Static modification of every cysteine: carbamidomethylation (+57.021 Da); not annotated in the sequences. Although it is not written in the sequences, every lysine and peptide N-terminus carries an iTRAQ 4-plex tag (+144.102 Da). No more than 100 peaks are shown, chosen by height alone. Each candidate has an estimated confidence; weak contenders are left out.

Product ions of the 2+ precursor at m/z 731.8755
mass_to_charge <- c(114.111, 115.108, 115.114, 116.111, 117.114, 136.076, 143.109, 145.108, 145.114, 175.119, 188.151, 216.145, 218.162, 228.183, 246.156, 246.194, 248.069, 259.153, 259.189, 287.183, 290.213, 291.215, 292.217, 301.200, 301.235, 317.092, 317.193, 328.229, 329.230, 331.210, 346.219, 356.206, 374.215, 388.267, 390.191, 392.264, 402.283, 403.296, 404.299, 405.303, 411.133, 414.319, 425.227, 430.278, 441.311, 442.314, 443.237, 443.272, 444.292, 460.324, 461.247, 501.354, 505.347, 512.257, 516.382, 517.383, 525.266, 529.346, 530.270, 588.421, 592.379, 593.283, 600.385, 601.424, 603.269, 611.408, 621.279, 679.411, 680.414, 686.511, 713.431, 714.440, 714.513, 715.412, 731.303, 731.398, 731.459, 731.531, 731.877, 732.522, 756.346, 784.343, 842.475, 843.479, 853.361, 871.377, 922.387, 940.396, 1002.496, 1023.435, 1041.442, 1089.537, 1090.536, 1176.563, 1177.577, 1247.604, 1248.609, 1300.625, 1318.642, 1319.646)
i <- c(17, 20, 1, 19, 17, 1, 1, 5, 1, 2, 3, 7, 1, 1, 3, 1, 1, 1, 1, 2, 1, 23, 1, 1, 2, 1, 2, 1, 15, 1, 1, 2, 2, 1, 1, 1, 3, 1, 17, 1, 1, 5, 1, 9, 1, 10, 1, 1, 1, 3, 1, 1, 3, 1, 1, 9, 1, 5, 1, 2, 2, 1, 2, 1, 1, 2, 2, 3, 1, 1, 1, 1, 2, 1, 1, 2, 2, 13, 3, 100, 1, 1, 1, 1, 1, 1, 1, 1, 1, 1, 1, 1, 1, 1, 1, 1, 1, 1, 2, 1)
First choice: AASSCYSSTLK (0.99)
Modifications: only the fixed ones
Elemental formula: C56[13C]6H103N15[15N]2O21S
Monoisotopic mass: 1461.7377 Da
Explained intensity: 43%
Bonds covered: 10 of 10
Protein match: Ly6/PLAUR domain-containing protein 4 (Lypd4, Q8BVP6)
Location: 166-176
Termini: one end was not made by the enzyme
Order taken from the database: none
Marked peaks: 291.22 is y1 | 115.11 is reporter | 116.11 is reporter | 404.30 is y2 | 114.11 is reporter | 117.11 is reporter | 216.15 is b1 | 145.11 is cleaved tag | 505.35 is y3 | 188.15 is a1 | 679.41 is y5 | 731.88 is precursor^2 | 592.38 is y4 | 287.18 is b2 | 356.21 is b3-H2O | 374.22 is b3 | 621.28 is b5 | 1247.60 is y10 | 443.24 is b4-H2O | 1089.54 is y8 | 593.28 is a5 | 1176.56 is y9 | 842.48 is y6 | 784.34 is b6 | 1002.50 is y7 | 259.19 is a2 | 115.11 is reporter | 292.22 is y1 iso1 | 461.25 is b4 | 1041.44 is b9-H2O | 405.30 is y2 iso1 | 871.38 is b7 | 680.41 is y5 iso1 | 843.48 is y6 iso1 | 1248.61 is y10 iso1 | 940.40 is b8-H2O | 136.08 is immonium Y | 603.27 is b5-H2O | 346.22 is a3 | 853.36 is b7-H2O | 756.35 is a6 | 411.13 is int(SCY) | 1090.54 is y8 iso1 | 248.07 is int(SC)

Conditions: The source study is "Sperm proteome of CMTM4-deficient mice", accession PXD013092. The biological material was derived from Mus musculus. Sample conditions: material: sperm; itraq mix: Cmtm4 knockout and wild type. Enzymatic digestion was performed using trypsin. MS/MS acquired on Q Exactive.